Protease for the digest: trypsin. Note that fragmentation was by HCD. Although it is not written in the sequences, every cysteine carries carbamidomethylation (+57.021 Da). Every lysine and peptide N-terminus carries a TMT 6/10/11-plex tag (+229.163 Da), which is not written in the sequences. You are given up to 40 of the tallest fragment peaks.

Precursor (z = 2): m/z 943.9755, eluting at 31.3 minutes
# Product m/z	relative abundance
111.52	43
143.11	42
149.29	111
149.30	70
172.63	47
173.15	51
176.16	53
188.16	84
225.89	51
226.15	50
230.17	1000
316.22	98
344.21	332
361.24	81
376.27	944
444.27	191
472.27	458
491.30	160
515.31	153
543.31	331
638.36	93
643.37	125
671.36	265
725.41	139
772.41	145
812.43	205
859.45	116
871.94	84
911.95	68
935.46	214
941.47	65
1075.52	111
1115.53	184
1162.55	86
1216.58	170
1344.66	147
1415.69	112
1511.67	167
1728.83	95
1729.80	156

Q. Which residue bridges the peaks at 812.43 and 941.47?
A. Difference 129.04, in line with glutamate (E) (residue mass 129.04).

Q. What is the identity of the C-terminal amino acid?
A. Lysine, i.e. K.

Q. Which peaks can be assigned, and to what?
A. 230.17 (whole tag), 316.22 (a1), 344.21 (b1), 376.27 (y1), 444.27 (a2), 472.27 (b2), 491.30 (y2), 515.31 (a3), 543.31 (b3), 638.36 (y3), 643.37 (a4), 671.36 (b4), 725.41 (y4), 772.41 (b5), 812.43 (y5), 859.45 (b6), 935.46 (precursor-NH3^2), 941.47 (y6), 1075.52 (b8), 1115.53 (y8), 1162.55 (b9), 1216.58 (y9), 1344.66 (y10), 1415.69 (y11), 1511.67 (b12)

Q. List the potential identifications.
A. NQAQTSSESSFDK
Assignment confidence: firm, 99%